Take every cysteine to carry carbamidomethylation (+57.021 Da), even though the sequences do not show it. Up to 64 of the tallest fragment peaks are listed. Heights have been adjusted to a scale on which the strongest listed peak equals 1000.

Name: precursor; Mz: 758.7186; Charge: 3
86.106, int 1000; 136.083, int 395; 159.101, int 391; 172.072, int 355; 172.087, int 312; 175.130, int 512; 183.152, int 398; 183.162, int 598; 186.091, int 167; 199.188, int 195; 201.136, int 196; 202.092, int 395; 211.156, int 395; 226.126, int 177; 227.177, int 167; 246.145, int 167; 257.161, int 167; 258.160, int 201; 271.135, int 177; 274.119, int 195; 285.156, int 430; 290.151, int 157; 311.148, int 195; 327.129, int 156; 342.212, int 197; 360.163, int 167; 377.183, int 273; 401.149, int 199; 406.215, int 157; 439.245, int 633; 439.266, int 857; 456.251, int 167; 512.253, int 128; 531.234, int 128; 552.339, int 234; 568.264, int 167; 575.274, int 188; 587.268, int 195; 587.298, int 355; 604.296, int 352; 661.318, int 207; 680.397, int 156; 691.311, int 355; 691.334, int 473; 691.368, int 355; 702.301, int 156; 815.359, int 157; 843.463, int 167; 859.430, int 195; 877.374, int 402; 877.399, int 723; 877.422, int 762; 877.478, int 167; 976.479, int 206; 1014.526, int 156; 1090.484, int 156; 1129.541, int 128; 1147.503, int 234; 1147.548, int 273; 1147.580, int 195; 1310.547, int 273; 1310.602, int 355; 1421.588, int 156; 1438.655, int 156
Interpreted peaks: 290.151: y2, 377.183: y3, 604.296: y5, 691.334: y6, 877.422: y7, 976.479: y8, 1147.548: y10, 1310.602: y11, 1438.655: y12, 172.072: b2, 285.156: b3, 587.268: y5-NH3, 1129.541: y10-H2O, 257.161: a3, 552.339: int PILDI, 680.397: int PILDIQ
Likeliest peptide: GNIPILDIQYGNVWSNISDR (very strong, 99%)
Molecular formula: C101H156N28O32; Share of listed intensity explained: 25%; Cleavages seen: 11 of 19; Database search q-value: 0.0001; Residues whose order the peaks leave open: G1-N2, P4-I8, G11-N12, N16-I17, D19-R20

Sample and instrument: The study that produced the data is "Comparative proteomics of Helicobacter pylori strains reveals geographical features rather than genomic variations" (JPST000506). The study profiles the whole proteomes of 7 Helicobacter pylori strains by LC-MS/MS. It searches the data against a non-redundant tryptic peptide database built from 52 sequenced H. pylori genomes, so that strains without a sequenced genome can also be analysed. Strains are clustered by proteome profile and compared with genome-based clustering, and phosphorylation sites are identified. Enzyme: trypsin.